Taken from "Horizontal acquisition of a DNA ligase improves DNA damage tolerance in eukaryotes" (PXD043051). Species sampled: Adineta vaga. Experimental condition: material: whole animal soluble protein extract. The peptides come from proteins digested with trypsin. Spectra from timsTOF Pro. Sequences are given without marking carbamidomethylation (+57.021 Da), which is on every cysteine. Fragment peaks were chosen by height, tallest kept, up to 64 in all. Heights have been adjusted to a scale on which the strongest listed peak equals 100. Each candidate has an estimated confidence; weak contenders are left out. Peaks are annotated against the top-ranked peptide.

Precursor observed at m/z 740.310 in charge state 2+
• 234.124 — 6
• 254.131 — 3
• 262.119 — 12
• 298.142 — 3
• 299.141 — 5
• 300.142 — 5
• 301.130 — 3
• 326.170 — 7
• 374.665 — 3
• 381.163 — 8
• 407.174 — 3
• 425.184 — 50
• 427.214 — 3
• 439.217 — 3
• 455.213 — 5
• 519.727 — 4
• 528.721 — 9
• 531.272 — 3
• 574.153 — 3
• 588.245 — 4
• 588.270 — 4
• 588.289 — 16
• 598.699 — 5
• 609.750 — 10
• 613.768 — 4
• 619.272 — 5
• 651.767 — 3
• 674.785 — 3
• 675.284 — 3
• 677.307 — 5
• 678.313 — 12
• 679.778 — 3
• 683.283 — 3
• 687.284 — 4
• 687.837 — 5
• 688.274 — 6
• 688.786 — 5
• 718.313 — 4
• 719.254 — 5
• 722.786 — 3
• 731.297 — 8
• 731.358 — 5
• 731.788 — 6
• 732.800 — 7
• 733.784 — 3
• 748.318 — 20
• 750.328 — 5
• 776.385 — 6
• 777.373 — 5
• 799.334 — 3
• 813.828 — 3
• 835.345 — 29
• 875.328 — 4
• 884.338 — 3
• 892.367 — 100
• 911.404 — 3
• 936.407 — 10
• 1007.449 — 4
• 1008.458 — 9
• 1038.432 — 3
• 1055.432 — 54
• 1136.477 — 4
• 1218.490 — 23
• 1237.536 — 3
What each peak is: 531.272 is y5, 588.289 is y6, 748.318 is y7, 374.665 is y7++, 835.345 is y8, 892.367 is y9, 1055.432 is y10, 1218.490 is y11, 609.750 is y11++, 683.283 is y12++, 262.119 is b2, 425.184 is b3, 588.245 is b4, 875.328 is y9-NH3, 674.785 is y12-NH3++, 407.174 is b3-H2O, 234.124 is a2, 731.297 is p-H2O++, 731.788 is p-NH3++, 675.284 is y12-NH3++ 13C
Peptide: NFYYGSCGGNANR
Confidence: near certain
PTMs: only the fixed ones
Calculated mass: 1478.5997 Da
Intensity explained: 64%
Backbone bonds with an ion: 8 of 12
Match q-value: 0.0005
Observed mass: 1478.605 Da
Looks chimeric with: EITEACVGSEEQK (2+, m/z 740.34): 677.307 is y6, 936.407 is y8, 1007.449 is y9, 1237.536 is y11